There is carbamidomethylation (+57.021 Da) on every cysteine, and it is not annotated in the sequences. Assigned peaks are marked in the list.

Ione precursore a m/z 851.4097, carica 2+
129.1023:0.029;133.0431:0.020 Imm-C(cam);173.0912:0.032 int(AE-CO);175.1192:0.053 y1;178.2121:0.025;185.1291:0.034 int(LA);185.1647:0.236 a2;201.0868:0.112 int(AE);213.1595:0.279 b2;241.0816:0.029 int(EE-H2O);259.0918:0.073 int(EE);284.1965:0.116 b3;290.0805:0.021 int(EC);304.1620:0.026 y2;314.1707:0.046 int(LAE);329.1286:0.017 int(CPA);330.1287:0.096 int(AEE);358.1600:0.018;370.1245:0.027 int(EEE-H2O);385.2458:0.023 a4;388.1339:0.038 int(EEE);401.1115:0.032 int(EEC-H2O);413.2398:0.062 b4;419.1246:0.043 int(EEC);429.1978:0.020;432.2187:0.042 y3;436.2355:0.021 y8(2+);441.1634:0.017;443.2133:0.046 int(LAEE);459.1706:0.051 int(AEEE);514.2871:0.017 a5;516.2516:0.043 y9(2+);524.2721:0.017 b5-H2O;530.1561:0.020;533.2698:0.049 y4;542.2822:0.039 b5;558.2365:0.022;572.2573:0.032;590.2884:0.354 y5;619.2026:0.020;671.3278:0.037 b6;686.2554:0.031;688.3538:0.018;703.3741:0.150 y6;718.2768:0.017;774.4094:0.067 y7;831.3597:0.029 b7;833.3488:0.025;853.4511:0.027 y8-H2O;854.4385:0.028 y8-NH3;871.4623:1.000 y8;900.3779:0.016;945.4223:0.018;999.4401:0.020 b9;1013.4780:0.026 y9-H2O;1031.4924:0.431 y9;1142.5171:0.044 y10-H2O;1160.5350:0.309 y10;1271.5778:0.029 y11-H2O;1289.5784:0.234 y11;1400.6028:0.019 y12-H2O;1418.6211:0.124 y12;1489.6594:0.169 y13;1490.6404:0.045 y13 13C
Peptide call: VLAEEECPALGTQER
Assignment confidence: 99%
Theoretical neutral mass: 1700.8039 Da
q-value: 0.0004
Cleavage: one end was not made by the enzyme
Stretches of unproven order: V1-L2

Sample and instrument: Sample conditions: run type: standard; material: synthetic tryptic peptide pool. Recorded with HCD fragmentation (instrument: Orbitrap Fusion ETD). No biological sample was used; the peptides were synthesised.